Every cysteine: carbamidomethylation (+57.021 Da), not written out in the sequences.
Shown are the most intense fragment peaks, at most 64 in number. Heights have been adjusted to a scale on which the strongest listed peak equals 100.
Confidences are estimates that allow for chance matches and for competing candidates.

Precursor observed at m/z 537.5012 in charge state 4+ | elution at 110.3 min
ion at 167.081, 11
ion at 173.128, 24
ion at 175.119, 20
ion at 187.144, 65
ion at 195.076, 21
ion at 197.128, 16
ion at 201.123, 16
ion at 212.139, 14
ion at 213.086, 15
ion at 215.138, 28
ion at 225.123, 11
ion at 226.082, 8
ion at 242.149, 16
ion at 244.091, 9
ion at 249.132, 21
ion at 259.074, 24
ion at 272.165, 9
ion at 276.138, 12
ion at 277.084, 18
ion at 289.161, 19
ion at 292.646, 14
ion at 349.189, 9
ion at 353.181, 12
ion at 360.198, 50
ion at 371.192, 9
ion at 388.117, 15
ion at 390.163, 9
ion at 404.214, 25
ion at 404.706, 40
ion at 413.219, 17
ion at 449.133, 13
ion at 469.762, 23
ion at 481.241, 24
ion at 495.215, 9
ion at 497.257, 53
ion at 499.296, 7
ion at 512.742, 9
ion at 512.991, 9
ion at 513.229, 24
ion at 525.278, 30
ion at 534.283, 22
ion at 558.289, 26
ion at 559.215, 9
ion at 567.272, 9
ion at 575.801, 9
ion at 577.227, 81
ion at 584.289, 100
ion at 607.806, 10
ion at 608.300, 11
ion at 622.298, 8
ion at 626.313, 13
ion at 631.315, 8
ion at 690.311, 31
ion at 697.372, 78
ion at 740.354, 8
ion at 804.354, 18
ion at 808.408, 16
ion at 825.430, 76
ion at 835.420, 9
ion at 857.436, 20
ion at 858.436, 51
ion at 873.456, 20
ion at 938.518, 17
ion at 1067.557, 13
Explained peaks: int. LS-CO at 173.13, y1 at 175.12, int. LS at 201.12, b2-CH4SO at 212.14, int. NE-H2O at 226.08, int. IQ at 242.15, int. NE at 244.09, y4^2+ at 249.13, int. M[+15.9949]E-H2O at 259.07, b2 at 276.14, int. M[+15.9949]E at 277.08, y2 at 289.16, y5^2+ at 292.65, y6^2+ at 349.19, int. EIQ-H2O at 353.18, y3 at 360.20, int. EIQ at 371.19, y7-H2O^2+ at 404.21, y7-NH3^2+ at 404.71, y7^2+ at 413.22, int. M[+15.9949]EGD at 449.13, y8^2+ at 469.76, y4 at 497.26, b5-CH4SO at 513.23, y9-H2O^2+ at 525.28, y9^2+ at 534.28, b5-H2O at 559.22, y10-CH4SO^2+ at 575.80, b5 at 577.23, y5 at 584.29, y10^2+ at 607.81, b6-CH4SO at 626.31, b6 at 690.31, y6 at 697.37, b7-CH4SO at 740.35, b7 at 804.35, y7-NH3 at 808.41, y7 at 825.43, y8 at 938.52, y9 at 1067.56
Best match: KM[+15.9949]EGDLNEM[+15.9949]EIQLSHANR (near certain, 99%)
Chemical formula: C86H143N27O33S2; Calculated monoisotopic mass: 2145.9783 Da; Error: -1.2 ppm; Intensity explained: 71%; Cleavages seen: 14 of 17; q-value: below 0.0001; Order taken from the database: K1-M2, E3-D5

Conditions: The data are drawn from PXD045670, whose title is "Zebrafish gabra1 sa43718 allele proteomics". The biological source of the sample is Danio rerio. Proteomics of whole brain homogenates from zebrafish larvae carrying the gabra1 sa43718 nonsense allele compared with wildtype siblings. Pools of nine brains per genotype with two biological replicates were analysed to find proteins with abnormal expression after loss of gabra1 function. TCA precipitation, PreOmics iST tryptic digestion, C18 nanoLC (180 min gradient), Q Exactive Plus DDA top10 positive mode, label-free spectral counts. The protease here was trypsin.